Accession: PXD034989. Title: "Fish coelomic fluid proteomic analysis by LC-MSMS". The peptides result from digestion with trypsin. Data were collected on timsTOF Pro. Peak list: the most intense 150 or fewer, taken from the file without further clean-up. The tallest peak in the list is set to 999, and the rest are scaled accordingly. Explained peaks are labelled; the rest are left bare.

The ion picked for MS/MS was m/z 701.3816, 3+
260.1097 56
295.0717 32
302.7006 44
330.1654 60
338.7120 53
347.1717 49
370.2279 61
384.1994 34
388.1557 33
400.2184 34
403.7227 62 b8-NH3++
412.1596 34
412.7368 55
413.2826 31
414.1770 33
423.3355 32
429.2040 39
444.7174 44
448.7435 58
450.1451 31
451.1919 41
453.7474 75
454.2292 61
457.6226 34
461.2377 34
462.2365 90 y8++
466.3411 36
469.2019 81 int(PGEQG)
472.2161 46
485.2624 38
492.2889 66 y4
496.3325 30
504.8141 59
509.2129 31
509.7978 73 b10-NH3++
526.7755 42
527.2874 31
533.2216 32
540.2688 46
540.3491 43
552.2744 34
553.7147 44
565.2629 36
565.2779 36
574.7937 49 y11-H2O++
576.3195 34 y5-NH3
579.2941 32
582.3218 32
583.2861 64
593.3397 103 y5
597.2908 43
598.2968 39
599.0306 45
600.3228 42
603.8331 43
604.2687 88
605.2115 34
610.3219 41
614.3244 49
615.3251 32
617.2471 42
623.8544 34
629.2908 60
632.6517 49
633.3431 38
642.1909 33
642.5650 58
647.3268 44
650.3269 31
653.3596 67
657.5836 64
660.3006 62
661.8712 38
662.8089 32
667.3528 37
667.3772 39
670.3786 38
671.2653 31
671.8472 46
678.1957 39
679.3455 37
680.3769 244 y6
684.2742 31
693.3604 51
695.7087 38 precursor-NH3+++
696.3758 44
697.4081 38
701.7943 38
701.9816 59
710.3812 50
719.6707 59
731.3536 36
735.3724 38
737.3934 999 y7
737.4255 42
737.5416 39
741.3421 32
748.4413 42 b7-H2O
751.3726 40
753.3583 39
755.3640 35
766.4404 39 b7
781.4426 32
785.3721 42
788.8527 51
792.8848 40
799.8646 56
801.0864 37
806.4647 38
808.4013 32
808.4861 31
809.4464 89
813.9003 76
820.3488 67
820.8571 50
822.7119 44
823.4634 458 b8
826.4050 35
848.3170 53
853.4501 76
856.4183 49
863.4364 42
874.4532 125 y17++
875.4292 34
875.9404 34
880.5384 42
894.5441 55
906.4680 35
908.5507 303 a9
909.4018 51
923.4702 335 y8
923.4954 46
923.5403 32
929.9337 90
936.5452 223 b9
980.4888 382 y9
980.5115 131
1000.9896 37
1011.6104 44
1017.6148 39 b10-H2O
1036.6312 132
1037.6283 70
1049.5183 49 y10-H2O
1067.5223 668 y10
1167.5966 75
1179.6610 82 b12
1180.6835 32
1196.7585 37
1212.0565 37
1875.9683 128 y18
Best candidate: LLKPGEQGLVSGWGSTGFLR
Confidence in the match: confident
Alternative assignments: nothing close
Mass error: -4.3 ppm; Backbone bonds with an ion: 12 of 19; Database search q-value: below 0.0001; Precursor neutral mass: 2101.123 Da